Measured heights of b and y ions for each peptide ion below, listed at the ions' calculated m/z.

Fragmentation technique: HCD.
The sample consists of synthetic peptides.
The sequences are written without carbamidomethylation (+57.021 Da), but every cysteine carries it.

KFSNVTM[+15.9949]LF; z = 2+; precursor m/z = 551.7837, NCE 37
#1 166.086; 1.000 y1
#2 276.171; 0.070 b2
#3 279.170; 0.310 y2
#4 288.661; 0.030 b5(2+)
#5 339.184; 0.040 b6(2+)
#6 363.203; 0.040 b3
#7 412.702; 0.030 b7(2+)
#8 426.206; 0.020 y3
#9 477.246; 0.270 b4
#10 527.253; 0.020 y4
#11 576.314; 0.260 b5
#12 677.362; 0.160 b6
#13 824.397; 0.240 b7
#14 937.481; 0.050 b8

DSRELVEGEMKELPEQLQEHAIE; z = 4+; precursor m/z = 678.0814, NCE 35
#1 148.060; 1.000 y1
#2 203.066; 0.010 b2
#3 261.145; 0.110 y2
#4 301.151; 0.050 b5(2+)
#5 332.182; 0.010 y3
#6 350.685; 0.040 b6(2+)
#7 359.167; 0.040 b3
#8 363.674; 0.020 y6(2+)
#9 415.206; 0.040 b7(2+)
#10 420.217; 0.040 y7(2+)
#11 443.717; 0.030 b8(2+)
#12 469.241; 0.180 y4
#13 484.246; 0.020 y8(2+)
#14 488.210; 0.080 b4
#15 508.238; 0.090 b9(2+)
#16 598.283; 0.130 y5
#17 601.294; 0.490 b5
#18 637.806; 0.030 b11(2+)
#19 661.995; 0.020 b17(3+)
#20 700.362; 0.470 b6
#21 702.327; 0.550 b12(2+)
#22 718.357; 0.020 y12(2+)
#23 726.342; 0.230 y6
#24 758.869; 0.770 b13(2+)
#25 782.404; 0.020 y13(2+)
#26 784.386; 0.120 y20(3+)
#27 793.381; 0.220 b20(3+)
#28 807.396; 0.050 b14(2+)
#29 817.060; 0.150 b21(3+)
#30 829.405; 0.230 b7
#31 839.426; 0.250 y7
#32 854.755; 0.020 b22(3+)
#33 871.917; 0.220 b15(2+)
#34 886.427; 0.090 b8
#35 935.946; 0.140 b16(2+)
#36 940.957; 0.020 y16(2+)
#37 967.484; 0.050 y8
#38 992.488; 0.020 b17(2+)
#39 1015.469; 0.170 b9
#40 1056.518; 0.020 b18(2+)
#41 1096.527; 0.020 y9
#42 1121.039; 0.080 b19(2+)
#43 1146.510; 0.150 b10
#44 1193.580; 0.030 y10
#45 1274.604; 0.020 b11

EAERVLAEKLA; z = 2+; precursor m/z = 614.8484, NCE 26
#1 201.087; 0.010 b2
#2 203.139; 0.130 y2
#3 331.234; 0.080 y3
#4 450.287; 0.010 y8(2+)
#5 460.277; 0.030 y4
#6 486.231; 0.020 b4
#7 513.783; 0.110 b9(2+)
#8 531.314; 0.030 y5
#9 550.327; 0.030 y10(2+)
#10 570.325; 1.000 b10(2+)
#11 585.299; 0.030 b5
#12 698.383; 0.130 b6
#13 769.420; 0.150 b7
#14 898.463; 0.440 b8
#15 1026.558; 0.220 b9

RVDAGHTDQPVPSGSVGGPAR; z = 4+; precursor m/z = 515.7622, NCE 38
#1 172.108; 0.030 y3(2+)
#2 175.119; 0.080 y1
#3 246.156; 0.010 y2
#4 318.664; 0.090 b6(2+)
#5 343.209; 0.040 y3
#6 369.188; 0.090 b7(2+)
#7 371.204; 0.080 b3
#8 400.230; 0.110 y4
#9 426.702; 0.480 b8(2+)
#10 442.733; 0.040 y10(2+)
#11 457.252; 0.630 y5
#12 490.731; 1.000 b9(2+)
#13 499.262; 0.070 b5
#14 539.257; 0.200 b10(2+)
#15 540.269; 0.030 y17(3+)
#16 556.320; 0.100 y6
#17 588.791; 0.100 b11(2+)
#18 636.321; 0.100 b6
#19 637.318; 0.030 b12(2+)
#20 643.352; 0.030 y7
#21 700.374; 0.090 y8
#22 787.406; 0.130 y9
#23 852.396; 0.140 b8
#24 884.458; 0.360 y10
#25 980.454; 0.090 b9
#26 1176.576; 0.050 b11

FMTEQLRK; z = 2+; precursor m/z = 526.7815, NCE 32
#1 147.113; 0.110 y1
#2 279.116; 0.180 b2
#3 303.214; 0.050 y2
#4 337.203; 0.010 y5(2+)
#5 380.164; 0.030 b3
#6 387.727; 0.240 y6(2+)
#7 416.298; 0.050 y3
#8 453.247; 0.210 y7(2+)
#9 544.357; 0.200 y4
#10 673.399; 0.210 y5
#11 774.447; 1.000 y6
#12 905.487; 0.180 y7

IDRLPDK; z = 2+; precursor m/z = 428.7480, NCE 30
#1 147.113; 0.420 y1
#2 229.118; 0.040 b2
#3 249.655; 0.020 b4(2+)
#4 262.140; 0.080 y2
#5 298.182; 0.020 b5(2+)
#6 314.692; 0.230 y5(2+)
#7 355.695; 0.030 b6(2+)
#8 359.193; 0.170 y3
#9 372.206; 0.060 y6(2+)
#10 385.219; 0.290 b3
#11 472.277; 0.040 y4
#12 498.303; 0.280 b4
#13 595.356; 0.030 b5
#14 628.378; 0.130 y5
#15 710.383; 1.000 b6
#16 743.405; 0.580 y6

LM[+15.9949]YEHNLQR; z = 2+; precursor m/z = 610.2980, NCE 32
#1 175.119; 0.230 y1
#2 261.127; 0.470 b2
#3 303.178; 0.130 y2
#4 334.185; 0.250 y5(2+)
#5 398.707; 0.080 y6(2+)
#6 416.262; 0.140 y3
#7 424.190; 0.090 b3
#8 480.238; 0.500 y7(2+)
#9 530.305; 0.450 y4
#10 553.233; 0.040 b4
#11 553.756; 0.480 y8(2+)
#12 667.363; 0.810 y5
#13 690.292; 0.030 b5
#14 796.406; 0.470 y6
#15 804.334; 0.030 b6
#16 917.419; 0.020 b7
#17 959.469; 1.000 y7
#18 1045.477; 0.020 b8
#19 1106.505; 0.020 y8

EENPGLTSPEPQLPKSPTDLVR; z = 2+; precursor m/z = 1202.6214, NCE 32
#1 175.119; 0.130 y1
#2 259.092; 0.050 b2
#3 274.187; 0.030 y2
#4 373.135; 0.090 b3
#5 387.271; 0.290 y3
#6 502.298; 0.020 y4
#7 527.210; 0.090 b5
#8 640.294; 0.120 b6
#9 675.891; 0.220 y12(2+)
#10 700.399; 0.280 y6
#11 741.341; 0.100 b7
#12 787.431; 0.200 y7
#13 788.938; 0.200 y14(2+)
#14 828.373; 0.080 b8
#15 832.454; 0.200 y15(2+)
#16 882.978; 0.130 y16(2+)
#17 915.526; 0.030 y8
#18 939.520; 0.070 y17(2+)
#19 968.031; 0.030 y18(2+)
#20 1012.579; 1.000 y9
#21 1016.557; 0.830 y19(2+)
#22 1054.469; 0.060 b10
#23 1073.579; 0.170 y20(2+)
#24 1125.663; 0.150 y10
#25 1138.100; 0.030 y21(2+)
#26 1253.721; 0.020 y11
#27 1279.580; 0.030 b12
#28 1350.774; 0.690 y12
#29 1392.664; 0.030 b13
#30 1479.817; 0.060 y13
#31 1576.869; 0.600 y14
#32 1663.901; 0.280 y15
#33 1704.844; 0.030 b16
#34 1764.949; 0.190 y16
#35 1878.033; 0.020 y17
#36 1935.055; 0.030 y18

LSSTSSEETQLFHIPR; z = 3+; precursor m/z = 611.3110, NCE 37
#1 175.119; 0.170 y1
#2 201.123; 0.260 b2
#3 261.661; 0.070 y4(2+)
#4 272.172; 1.000 y2
#5 335.195; 0.030 y5(2+)
#6 385.256; 0.400 y3
#7 391.737; 0.020 y6(2+)
#8 455.767; 0.020 y7(2+)
#9 506.290; 0.100 y8(2+)
#10 522.315; 0.500 y4
#11 570.812; 0.060 y9(2+)
#12 635.333; 0.050 y10(2+)
#13 669.383; 0.540 y5
#14 678.849; 0.100 y11(2+)
#15 722.365; 0.110 y12(2+)
#16 772.889; 0.030 y13(2+)
#17 782.467; 0.310 y6
#18 816.405; 0.030 y14(2+)
#19 859.921; 0.030 y15(2+)
#20 910.526; 0.200 y7
#21 1011.573; 0.290 y8
#22 1140.616; 0.200 y9
#23 1269.659; 0.100 y10
#24 1356.691; 0.090 y11
#25 1443.723; 0.070 y12

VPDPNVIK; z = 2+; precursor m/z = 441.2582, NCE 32
#1 147.113; 0.130 y1
#2 197.128; 0.030 b2
#3 260.197; 0.070 y2
#4 285.684; 0.040 y5(2+)
#5 359.265; 0.040 y3
#6 391.724; 0.560 y7(2+)
#7 473.308; 0.030 y4
#8 523.251; 0.210 b5
#9 570.361; 1.000 y5
#10 622.320; 0.030 b6
#11 685.388; 0.270 y6
#12 782.441; 0.230 y7

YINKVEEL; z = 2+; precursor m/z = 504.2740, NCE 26
#1 132.102; 0.200 y1
#2 261.145; 0.060 y2
#3 277.155; 0.240 b2
#4 374.205; 0.020 b6(2+)
#5 390.187; 0.020 y3
#6 391.198; 0.030 b3
#7 422.742; 0.020 y7(2+)
#8 438.727; 0.050 b7(2+)
#9 489.255; 0.020 y4
#10 519.293; 0.040 b4
#11 617.350; 0.060 y5
#12 618.361; 0.080 b5
#13 731.393; 1.000 y6
#14 747.404; 0.180 b6
#15 844.477; 0.170 y7
#16 876.446; 0.220 b7

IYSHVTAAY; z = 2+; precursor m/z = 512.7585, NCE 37
#1 182.081; 1.000 y1
#2 253.118; 0.180 y2
#3 277.155; 0.030 b2
#4 300.661; 0.010 b5(2+)
#5 351.184; 0.010 b6(2+)
#6 364.187; 0.020 b3
#7 501.246; 0.180 b4
#8 600.314; 0.150 b5
#9 661.330; 0.010 y6
#10 701.362; 0.090 b6
#11 748.362; 0.010 y7
#12 772.399; 0.100 b7
#13 843.436; 0.040 b8
#14 911.426; 0.020 y8

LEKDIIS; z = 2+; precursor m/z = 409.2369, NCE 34
#1 106.050; 0.520 y1
#2 219.134; 0.110 y2
#3 243.134; 0.180 b2
#4 243.632; 0.020 b4(2+)
#5 288.174; 0.010 y5(2+)
#6 300.174; 0.070 b5(2+)
#7 371.229; 0.100 b3
#8 486.256; 0.660 b4
#9 575.340; 0.170 y5
#10 599.340; 1.000 b5
#11 704.383; 0.090 y6
#12 712.424; 0.080 b6

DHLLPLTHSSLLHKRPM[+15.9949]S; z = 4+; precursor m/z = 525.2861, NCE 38
#1 106.050; 0.070 y1
#2 240.134; 0.020 b4(2+)
#3 253.093; 1.000 b2
#4 288.661; 0.020 b5(2+)
#5 350.138; 0.090 y3
#6 366.177; 0.640 b3
#7 386.200; 0.160 y6(2+)
#8 395.727; 0.010 b7(2+)
#9 436.900; 0.090 y11(3+)
#10 442.742; 0.050 y7(2+)
#11 443.250; 0.060 b12(3+)
#12 464.256; 0.040 b8(2+)
#13 470.582; 0.050 y12(3+)
#14 479.261; 0.560 b4
#15 499.284; 0.050 y8(2+)
#16 506.239; 0.130 y4
#17 507.772; 0.030 b9(2+)
#18 540.628; 0.170 y14(3+)
#19 542.800; 0.090 y9(2+)
#20 551.288; 0.050 b10(2+)
#21 576.314; 0.090 b5
#22 578.322; 0.020 y15(3+)
#23 586.316; 0.200 y10(2+)
#24 634.334; 0.330 y5
#25 654.846; 0.210 y11(2+)
#26 664.372; 0.050 b12(2+)
#27 689.398; 0.060 b6
#28 705.370; 0.180 y12(2+)
#29 761.912; 0.090 y13(2+)
#30 771.393; 0.180 y6
#31 790.446; 0.020 b7
#32 810.438; 0.100 y14(2+)
#33 884.477; 0.040 y7
#34 997.561; 0.020 y8
#35 1084.593; 0.030 y9
#36 1171.625; 0.040 y10